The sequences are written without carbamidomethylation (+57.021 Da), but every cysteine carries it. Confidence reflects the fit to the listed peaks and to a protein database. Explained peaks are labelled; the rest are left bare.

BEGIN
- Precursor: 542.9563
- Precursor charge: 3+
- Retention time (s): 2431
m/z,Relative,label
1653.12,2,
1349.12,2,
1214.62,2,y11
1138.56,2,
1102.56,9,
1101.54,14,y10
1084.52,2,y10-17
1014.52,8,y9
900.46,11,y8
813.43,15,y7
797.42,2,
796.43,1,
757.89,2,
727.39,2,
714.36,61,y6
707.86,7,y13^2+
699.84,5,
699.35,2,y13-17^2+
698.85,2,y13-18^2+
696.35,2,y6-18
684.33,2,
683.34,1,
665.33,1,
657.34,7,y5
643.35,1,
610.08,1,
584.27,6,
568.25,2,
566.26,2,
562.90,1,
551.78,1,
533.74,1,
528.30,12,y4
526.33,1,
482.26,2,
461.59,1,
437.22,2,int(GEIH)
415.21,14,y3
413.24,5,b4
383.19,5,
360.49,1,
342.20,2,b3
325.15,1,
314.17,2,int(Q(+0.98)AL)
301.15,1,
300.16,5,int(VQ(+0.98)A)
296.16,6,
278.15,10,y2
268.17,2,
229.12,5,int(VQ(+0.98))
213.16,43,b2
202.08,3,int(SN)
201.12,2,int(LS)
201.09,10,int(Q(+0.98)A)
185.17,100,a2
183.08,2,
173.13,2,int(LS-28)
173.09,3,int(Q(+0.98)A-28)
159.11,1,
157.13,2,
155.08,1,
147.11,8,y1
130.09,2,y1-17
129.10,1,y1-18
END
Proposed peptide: IVQ(+0.98)ALSNSVGEIHMK
Probability correct: 0.99
Elemental formula: C70H119N19O23S; Monoisotopic mass: 1625.8447 Da; Mass error: +1.5 ppm; Matched intensity: 83%; Source protein: Amyloid-beta A4 precursor protein-binding family A member 2 (APBA2, Q99767); Order taken from the database: I1-V2

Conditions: In terms of species, the sample is from Homo sapiens. Proteins were proteolysed with trypsin. Peptide fragmentation: HCD.